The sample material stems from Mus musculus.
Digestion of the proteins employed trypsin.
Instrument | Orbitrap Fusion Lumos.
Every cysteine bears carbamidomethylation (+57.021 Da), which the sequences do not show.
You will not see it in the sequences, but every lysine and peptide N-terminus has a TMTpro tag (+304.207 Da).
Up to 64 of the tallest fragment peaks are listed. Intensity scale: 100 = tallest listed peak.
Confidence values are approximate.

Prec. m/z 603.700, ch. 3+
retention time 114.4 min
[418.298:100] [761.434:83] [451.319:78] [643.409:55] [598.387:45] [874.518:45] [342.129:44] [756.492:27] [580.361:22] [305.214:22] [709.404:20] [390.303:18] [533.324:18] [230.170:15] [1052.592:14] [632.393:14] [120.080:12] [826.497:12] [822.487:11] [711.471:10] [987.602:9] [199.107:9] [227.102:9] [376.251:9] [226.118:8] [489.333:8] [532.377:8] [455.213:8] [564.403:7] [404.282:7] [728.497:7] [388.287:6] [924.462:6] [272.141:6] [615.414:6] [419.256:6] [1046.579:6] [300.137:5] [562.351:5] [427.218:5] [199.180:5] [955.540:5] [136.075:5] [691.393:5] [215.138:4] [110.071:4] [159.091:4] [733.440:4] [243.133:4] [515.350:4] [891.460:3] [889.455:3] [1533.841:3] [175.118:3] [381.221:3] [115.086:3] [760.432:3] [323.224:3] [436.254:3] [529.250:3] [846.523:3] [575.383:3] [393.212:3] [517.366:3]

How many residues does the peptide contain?
10 residues in total.

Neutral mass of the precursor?
1808.078 Da, obtained as 3 × (m/z − 1.00728).

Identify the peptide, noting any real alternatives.
LDVEIILEEK
Est. probability: 99%
Competing matches: none found

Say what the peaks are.
internal EI-CO (215.138); internal EI (243.133); whole tag (305.214); a1 (390.303); b1 (418.298); y1 (451.319); b2 (533.324); y2-H2O (562.351); y2 (580.361); b3 (632.393); y3-H2O (691.393); y3 (709.404); a4 (733.440); b4 (761.434); y4 (822.487); a5 (846.523); b5 (874.518); b6 (987.602)

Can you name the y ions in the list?
y1, y2, y3 and y4.

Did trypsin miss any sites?
Zero missed sites.

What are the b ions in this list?
b1, b2, b3, b4, b5 and b6.